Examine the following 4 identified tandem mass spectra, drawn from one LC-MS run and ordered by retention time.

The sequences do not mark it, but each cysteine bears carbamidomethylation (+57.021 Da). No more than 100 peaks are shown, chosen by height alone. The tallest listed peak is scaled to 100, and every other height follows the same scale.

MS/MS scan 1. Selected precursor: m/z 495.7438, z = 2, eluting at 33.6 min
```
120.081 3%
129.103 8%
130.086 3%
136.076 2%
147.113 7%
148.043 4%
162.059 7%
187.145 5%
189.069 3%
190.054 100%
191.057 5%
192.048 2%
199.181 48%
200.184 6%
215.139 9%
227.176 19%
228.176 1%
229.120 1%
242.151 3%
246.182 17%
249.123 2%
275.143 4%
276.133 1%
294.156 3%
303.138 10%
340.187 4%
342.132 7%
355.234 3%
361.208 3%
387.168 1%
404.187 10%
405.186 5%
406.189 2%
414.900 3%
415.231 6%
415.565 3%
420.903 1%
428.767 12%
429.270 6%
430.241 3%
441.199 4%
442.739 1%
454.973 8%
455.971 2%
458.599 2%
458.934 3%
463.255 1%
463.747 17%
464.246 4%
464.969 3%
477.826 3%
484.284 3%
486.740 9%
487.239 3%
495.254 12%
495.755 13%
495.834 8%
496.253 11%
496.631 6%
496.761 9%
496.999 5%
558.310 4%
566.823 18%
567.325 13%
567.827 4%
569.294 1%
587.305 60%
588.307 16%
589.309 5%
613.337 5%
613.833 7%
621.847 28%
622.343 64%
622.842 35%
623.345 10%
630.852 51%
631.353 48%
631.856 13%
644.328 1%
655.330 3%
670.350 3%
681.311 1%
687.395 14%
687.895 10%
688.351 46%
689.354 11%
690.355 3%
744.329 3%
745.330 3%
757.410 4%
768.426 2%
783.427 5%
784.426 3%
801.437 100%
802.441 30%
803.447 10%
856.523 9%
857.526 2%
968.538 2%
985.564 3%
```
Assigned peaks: 190.054 b1; 801.437 y7; 587.305 y5; 688.351 y6; 802.441 y7 iso1; 246.182 y2; 463.747 p-CH4SO²⁺; 588.307 y5 iso1; 689.354 y6 iso1; 303.138 b2; 404.187 b3; 803.447 y7 iso2; 215.139 internal-IT; 486.740 p-H2O²⁺; 129.103 y1-H2O; 147.113 y1; 162.059 a1; 342.132 internal-PED; 191.057 b1 iso1; 783.427 y7-H2O; 405.186 b3 iso1; 187.145 internal-IT-CO; 589.309 y5 iso2; 441.199 internal-PEDV; 464.246 p-CH4SO²⁺ iso1; 340.187 b3-CH4SO; 275.143 a2; 294.156 y5²⁺; 487.239 p-H2O²⁺ iso1; 361.208 y3; 690.355 y6 iso2; 130.086 y1-NH3; 784.426 y7-H2O iso1; 406.189 b3 iso2; 569.294 y5-H2O; 681.311 b6-CH4SO
Rank 1: [Acetyl]-M[Oxidation]ITPEDVK - 99%
Share of listed intensity explained: 48%; Bond coverage: 6 of 7; Source protein: Recoverin (RCVRN, P35243)

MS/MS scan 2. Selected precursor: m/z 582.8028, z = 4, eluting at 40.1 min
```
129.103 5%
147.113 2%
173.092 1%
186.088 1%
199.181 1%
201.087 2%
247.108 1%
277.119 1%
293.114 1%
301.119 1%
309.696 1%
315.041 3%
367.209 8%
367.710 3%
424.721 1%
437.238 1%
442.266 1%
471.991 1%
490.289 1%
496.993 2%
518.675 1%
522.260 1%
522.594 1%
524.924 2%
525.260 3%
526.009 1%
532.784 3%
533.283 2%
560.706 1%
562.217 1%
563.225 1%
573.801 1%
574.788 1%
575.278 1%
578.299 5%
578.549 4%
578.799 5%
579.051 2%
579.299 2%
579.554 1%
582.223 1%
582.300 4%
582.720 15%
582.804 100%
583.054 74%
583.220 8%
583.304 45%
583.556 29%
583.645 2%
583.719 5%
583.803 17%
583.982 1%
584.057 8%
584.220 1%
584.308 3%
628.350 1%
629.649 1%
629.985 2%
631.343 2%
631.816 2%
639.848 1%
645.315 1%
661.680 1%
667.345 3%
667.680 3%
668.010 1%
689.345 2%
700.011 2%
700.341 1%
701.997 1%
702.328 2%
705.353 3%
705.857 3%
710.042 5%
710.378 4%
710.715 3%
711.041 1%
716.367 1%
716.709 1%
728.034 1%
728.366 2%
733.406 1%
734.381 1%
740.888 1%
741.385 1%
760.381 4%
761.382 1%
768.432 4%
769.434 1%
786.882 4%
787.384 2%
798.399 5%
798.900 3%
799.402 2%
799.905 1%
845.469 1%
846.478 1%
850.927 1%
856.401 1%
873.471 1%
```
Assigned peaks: 582.804 p⁴⁺; 583.054 p⁴⁺ iso1; 583.304 p⁴⁺ iso2; 583.556 p⁴⁺ iso3; 367.209 y6²⁺; 798.399 b13²⁺; 710.042 y17³⁺; 129.103 y1-H2O; 578.799 p-NH3⁴⁺ iso1; 578.299 p-H2O⁴⁺; 710.378 y17³⁺ iso1; 786.882 y13²⁺; 578.549 p-NH3⁴⁺; 710.715 y17³⁺ iso2; 367.710 y6²⁺ iso1; 798.900 b13²⁺ iso1; 667.345 y16³⁺; 667.680 y16³⁺ iso1; 705.353 y12²⁺; 705.857 y12²⁺ iso1; 525.260 y13³⁺ iso1; 532.784 y17⁴⁺; 799.402 b13²⁺ iso2; 524.924 y13³⁺; 629.985 y15³⁺ iso1; 201.087 b2; 787.384 y13²⁺ iso1; 631.816 y11²⁺; 579.051 p-NH3⁴⁺ iso2; 147.113 y1; 728.366 b18³⁺ iso1; 579.299 p-NH3⁴⁺ iso3; 629.649 y15³⁺; 173.092 a2; 668.010 y16³⁺ iso2; 442.266 b4; 309.696 y5²⁺; 490.289 y4; 728.034 b18³⁺; 799.905 b13²⁺ iso3; 850.927 y14²⁺; 733.406 y6; 628.350 b5; 740.888 b12²⁺; 424.721 y7²⁺
Rank 1: AEKIWKYFGKNDDDKLTEK - 99%
Share of listed intensity explained: 75%; Bond coverage: 12 of 18; Source protein: Recoverin (RCVRN, P35243)

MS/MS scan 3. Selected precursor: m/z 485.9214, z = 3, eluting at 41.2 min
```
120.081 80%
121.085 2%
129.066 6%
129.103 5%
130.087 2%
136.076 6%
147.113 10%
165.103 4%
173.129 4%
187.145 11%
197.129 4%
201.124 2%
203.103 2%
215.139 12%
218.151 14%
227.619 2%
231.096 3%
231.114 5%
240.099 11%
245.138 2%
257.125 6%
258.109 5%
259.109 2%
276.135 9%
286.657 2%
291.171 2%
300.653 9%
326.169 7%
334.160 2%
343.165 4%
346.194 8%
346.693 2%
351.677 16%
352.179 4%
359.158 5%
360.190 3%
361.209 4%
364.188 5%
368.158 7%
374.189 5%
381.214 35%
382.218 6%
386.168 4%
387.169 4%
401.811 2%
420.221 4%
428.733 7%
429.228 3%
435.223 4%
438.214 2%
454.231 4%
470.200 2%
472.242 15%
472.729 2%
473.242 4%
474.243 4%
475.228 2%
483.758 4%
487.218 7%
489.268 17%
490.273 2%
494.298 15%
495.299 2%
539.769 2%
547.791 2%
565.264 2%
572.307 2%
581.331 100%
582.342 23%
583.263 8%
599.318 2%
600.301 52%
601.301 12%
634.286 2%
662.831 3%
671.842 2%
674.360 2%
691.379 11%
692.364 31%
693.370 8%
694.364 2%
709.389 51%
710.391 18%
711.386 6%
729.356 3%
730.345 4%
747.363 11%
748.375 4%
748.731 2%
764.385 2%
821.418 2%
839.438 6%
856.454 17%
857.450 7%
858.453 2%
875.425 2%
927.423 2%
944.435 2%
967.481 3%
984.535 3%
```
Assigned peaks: 581.331 y5; 120.081 F immonium; 600.301 b5; 709.389 y6; 381.214 y3; 692.364 y6-NH3; 710.391 y6 iso1; 856.454 y7; 472.242 b4; 494.298 y4; 218.151 y2; 601.301 b5 iso1; 215.139 b2; 747.363 b6; 187.145 a2; 691.379 y6-H2O; 147.113 y1; 276.135 internal-QF; 693.370 y6-NH3 iso1; 346.194 y6-H2O²⁺; 326.169 b3-H2O; 487.218 internal-TQ[Deamidated]QQ; 428.733 y7²⁺; 136.076 Y immonium; 257.125 internal-QQ; 382.218 y3 iso1; 839.438 y7-NH3; 364.188 y3-NH3; 258.109 internal-Q[Deamidated]Q; 359.158 internal-TQ[Deamidated]Q; 129.103 y1-H2O; 730.345 b6-NH3; 473.242 b4 iso1; 454.231 b4-H2O; 197.129 b2-H2O; 386.168 internal-Q[Deamidated]QQ; 483.758 y8-H2O²⁺; 420.221 y7-NH3²⁺; 435.223 internal-SIYA; 231.096 internal-TQ[Deamidated]; 662.831 y11-H2O²⁺; 729.356 b6-H2O; 130.087 y1-NH3; 121.085 F immonium iso1; 201.124 y2-NH3; 547.791 y9-H2O²⁺; 346.693 y6-H2O²⁺ iso1; 495.299 y4 iso1; 291.171 y5²⁺; 203.103 internal-TQ[Deamidated]-CO; 671.842 y11²⁺; 572.307 a5; 875.425 b7
Rank 1: ITQ[Deamidated]QQFQSIYAK - 85%; ITQQ[Deamidated]QFQSIYAK - 15%
The site of the modification is ambiguous.
Share of listed intensity explained: 76%; Bond coverage: 10 of 11; Source protein: Recoverin (RCVRN, P35243)

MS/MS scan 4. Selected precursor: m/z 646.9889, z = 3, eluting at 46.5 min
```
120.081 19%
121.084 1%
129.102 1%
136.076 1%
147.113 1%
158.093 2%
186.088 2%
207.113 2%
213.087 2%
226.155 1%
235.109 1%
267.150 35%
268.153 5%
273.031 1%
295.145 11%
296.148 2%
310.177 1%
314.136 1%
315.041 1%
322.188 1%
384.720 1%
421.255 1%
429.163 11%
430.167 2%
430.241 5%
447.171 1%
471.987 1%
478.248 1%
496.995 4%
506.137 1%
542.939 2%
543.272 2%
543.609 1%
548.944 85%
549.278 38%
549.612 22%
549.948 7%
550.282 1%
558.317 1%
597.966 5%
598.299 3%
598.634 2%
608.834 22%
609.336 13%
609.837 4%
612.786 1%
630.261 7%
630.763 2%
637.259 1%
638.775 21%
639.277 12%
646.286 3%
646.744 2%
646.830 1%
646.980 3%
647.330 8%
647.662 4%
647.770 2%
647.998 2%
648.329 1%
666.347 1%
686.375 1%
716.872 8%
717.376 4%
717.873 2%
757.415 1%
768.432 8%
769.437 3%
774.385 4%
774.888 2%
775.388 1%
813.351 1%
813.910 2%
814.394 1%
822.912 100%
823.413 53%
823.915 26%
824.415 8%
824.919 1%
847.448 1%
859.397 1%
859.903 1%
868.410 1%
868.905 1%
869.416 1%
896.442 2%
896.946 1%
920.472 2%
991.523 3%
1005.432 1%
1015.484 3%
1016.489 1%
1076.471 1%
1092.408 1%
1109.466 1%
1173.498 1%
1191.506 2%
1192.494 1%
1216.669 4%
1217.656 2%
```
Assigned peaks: 822.912 y14²⁺; 548.944 y14³⁺; 823.413 y14²⁺ iso1; 549.278 y14³⁺ iso1; 267.150 a2; 823.915 y14²⁺ iso2; 549.612 y14³⁺ iso2; 608.834 y10²⁺; 120.081 F immonium; 609.336 y10²⁺ iso1; 429.163 internal-PDTD; 295.145 b2; 824.415 y14²⁺ iso3; 716.872 y12²⁺; 549.948 y14³⁺ iso3; 268.153 a2 iso1; 597.966 y15³⁺; 1216.669 y10; 774.385 y13²⁺; 609.837 y10²⁺ iso2; 717.376 y12²⁺ iso1; 991.523 y8; 598.299 y15³⁺ iso1; 158.093 y1-NH3; 213.087 internal-PD; 920.472 y7; 896.442 y15²⁺; 717.873 y12²⁺ iso2; 813.910 y14-H2O²⁺; 207.113 internal-AY-CO; 296.148 b2 iso1; 430.167 internal-PDTD iso1; 598.634 y15³⁺ iso2; 774.888 y13²⁺ iso1; 558.317 y4; 757.415 y6; 686.375 y5; 121.084 F immonium iso1; 666.347 y11²⁺; 775.388 y13²⁺ iso2; 226.155 internal-PK; 814.394 y14-NH3²⁺; 421.255 y3; 136.076 Y immonium; 896.946 y15²⁺ iso1; 322.188 y2; 235.109 internal-AY; 314.136 internal-PDT
Rank 1: FFPDTDPKAYAQHVFR - 99%
Share of listed intensity explained: 80%; Bond coverage: 13 of 15; Source protein: Recoverin (RCVRN, P35243)

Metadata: Organism(s): Homo sapiens. Protease for the digest: trypsin. The data were collected using HCD fragmentation.